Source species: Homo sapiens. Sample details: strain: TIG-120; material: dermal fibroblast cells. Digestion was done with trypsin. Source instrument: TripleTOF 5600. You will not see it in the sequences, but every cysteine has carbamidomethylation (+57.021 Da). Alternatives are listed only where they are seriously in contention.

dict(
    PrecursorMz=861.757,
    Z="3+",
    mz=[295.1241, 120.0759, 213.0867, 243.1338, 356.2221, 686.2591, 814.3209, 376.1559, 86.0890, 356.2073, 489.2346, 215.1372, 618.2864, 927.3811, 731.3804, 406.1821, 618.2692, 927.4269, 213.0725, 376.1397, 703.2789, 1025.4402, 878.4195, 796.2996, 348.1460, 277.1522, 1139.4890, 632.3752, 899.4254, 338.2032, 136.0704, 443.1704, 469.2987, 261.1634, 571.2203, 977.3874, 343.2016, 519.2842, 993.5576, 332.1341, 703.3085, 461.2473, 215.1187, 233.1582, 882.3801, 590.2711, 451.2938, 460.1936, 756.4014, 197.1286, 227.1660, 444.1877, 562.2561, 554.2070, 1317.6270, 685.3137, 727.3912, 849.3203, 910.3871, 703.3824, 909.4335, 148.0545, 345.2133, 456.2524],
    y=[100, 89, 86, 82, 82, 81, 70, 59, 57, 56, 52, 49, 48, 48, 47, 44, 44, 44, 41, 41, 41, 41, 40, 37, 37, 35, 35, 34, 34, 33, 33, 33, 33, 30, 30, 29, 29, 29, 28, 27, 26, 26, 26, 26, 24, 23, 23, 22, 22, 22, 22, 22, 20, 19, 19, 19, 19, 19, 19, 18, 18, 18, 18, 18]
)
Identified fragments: y2 +FE (295.1241) | b2 +EL (243.1338) | b3 +L (356.2221) | b4 +L (469.2987) | b5 +Y (632.3752) | b11 (1317.6270) | b3-18 (338.2032) | b4-18 (451.2938) | a2 (215.1372)
Peptide: ELLLYPCGQQDQLPDYLELFE (confidence 0.90)
Mods: only the fixed ones
Elemental formula: C118H175N25O38S
Matched intensity: 19%
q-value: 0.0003
Observed mass: 2582.249 Da